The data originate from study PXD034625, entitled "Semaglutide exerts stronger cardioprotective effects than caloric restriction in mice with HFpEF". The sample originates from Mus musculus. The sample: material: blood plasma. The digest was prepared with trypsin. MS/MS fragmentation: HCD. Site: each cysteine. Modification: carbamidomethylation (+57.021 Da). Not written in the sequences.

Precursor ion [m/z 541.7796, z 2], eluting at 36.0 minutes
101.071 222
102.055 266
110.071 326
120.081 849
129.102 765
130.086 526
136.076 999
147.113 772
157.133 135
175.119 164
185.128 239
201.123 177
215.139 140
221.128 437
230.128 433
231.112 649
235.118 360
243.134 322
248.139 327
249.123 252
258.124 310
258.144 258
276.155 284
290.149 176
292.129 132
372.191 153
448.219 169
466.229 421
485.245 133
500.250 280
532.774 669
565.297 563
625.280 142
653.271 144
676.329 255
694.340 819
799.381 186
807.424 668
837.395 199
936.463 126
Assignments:
mz,ion
147.113,y1 +K
276.155,y2 +E
466.229,y3 +W[Trp->Kynurenin]
565.297,y4 +V
694.340,y5 +E
807.424,y6 +L
129.102,y1-H2O
130.086,y1-NH3
258.144,y2-H2O
448.219,y3-H2O
676.329,y5-H2O
258.124,b2-H2O
372.191,b3-NH3
500.250,b4-H2O
101.071,a1
248.139,a2
532.774,precursor-H2O²⁺
215.139,internal LE-CO
243.134,internal LE
290.149,internal VW[Trp->Kynurenin]
102.055,Imm-E
120.081,Imm-F
Putative peptide: QFLEVW[Trp->Kynurenin]EK (confidence 0.90)
Modifications: oxidation to kynurenine on W6
Elemental formula: C51H75N11O15
Theoretical neutral mass: 1081.5444 Da
Error: +0.2 ppm
Intensity explained: 64%
Bond coverage: 6 of 7
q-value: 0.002
Protein match: Acylamino-acid-releasing enzyme (Apeh, Q8R146)
Residues: 119-126
Measured neutral mass: 1081.545 Da